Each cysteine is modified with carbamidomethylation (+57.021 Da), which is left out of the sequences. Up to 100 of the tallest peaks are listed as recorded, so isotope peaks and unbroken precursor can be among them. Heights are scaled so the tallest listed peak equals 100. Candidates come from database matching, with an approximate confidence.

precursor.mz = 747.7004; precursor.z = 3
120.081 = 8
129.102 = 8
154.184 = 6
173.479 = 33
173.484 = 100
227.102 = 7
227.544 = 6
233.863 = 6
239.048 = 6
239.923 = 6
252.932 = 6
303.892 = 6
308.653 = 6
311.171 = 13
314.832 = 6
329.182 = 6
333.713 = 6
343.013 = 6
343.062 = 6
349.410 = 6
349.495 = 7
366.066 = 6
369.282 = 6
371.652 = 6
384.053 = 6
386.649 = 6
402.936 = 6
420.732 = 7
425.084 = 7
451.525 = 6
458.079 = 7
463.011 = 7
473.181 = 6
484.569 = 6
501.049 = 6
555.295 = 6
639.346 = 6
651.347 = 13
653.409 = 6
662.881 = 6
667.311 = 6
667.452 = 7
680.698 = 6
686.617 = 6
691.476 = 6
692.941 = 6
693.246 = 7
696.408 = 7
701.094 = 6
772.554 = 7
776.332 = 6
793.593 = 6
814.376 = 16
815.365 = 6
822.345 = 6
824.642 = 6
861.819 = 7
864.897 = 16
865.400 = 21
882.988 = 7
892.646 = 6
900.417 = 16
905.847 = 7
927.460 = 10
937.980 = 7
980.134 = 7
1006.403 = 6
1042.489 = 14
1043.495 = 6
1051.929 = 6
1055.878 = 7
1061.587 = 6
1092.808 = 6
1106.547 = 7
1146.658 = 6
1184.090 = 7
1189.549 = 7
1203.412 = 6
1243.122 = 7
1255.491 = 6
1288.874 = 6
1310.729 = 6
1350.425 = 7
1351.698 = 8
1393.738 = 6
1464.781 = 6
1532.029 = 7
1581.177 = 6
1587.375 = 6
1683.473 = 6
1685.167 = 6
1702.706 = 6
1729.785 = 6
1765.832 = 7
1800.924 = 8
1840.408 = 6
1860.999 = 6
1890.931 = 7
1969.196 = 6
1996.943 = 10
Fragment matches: 120.081 is imm(F); 129.102 is a2; 311.171 is b4-H2O; 329.182 is b4; 651.347 is y5; 814.376 is y6; 864.897 is y14²⁺; 865.400 is y14²⁺+i; 900.417 is y15²⁺; 927.460 is y7; 1042.489 is y8; 1043.495 is y8+i; 1189.549 is y9
Top candidate: GVTALAPEAQNFDLM(diox)YNQVK
Confidence in the match: low, 40%
Could also be: something unlisted (low, 60%)
Observed mass: 2240.079 Da

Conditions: The sample was sourced from Chlamydomonas reinhardtii. Experimental condition: material: soluble secretome of mating gametes; extract: SDS-PAGE gel slice, tryptic digest. Proteolytic enzyme: trypsin. The peptide ions were fragmented by HCD; the mass spectrometer was Orbitrap Fusion.